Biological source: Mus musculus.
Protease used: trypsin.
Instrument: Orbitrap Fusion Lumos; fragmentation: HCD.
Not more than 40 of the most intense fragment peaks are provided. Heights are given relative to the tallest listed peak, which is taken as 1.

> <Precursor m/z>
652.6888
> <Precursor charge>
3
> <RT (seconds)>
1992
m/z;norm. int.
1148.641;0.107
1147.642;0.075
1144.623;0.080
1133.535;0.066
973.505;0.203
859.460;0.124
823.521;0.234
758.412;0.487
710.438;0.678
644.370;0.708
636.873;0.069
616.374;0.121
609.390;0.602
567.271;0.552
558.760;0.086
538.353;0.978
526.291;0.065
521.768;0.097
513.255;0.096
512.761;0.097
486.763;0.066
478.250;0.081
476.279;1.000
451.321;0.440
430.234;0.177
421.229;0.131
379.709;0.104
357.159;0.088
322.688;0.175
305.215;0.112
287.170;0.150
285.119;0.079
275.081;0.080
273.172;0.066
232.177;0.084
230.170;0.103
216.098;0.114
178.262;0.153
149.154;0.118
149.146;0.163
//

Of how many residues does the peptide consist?
Peptide length = 13 residues.

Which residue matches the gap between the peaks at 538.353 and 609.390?
They sit 71.037 apart, and that matches alanine (A) (residue mass 71.037).

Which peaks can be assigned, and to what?
476.279 b2; 538.353 y2; 644.370 b4; 710.438 y4; 609.390 y3; 758.412 b5; 451.321 y1; 823.521 y5; 973.505 b7; 859.460 b6; 616.374 a4; 216.098 int NT; 305.215 tag ion; 275.081 int NC(+57.02); 1133.535 b8

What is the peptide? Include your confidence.
(+304.21)-GNPANTNC(+57.02)LTASK(+304.21), high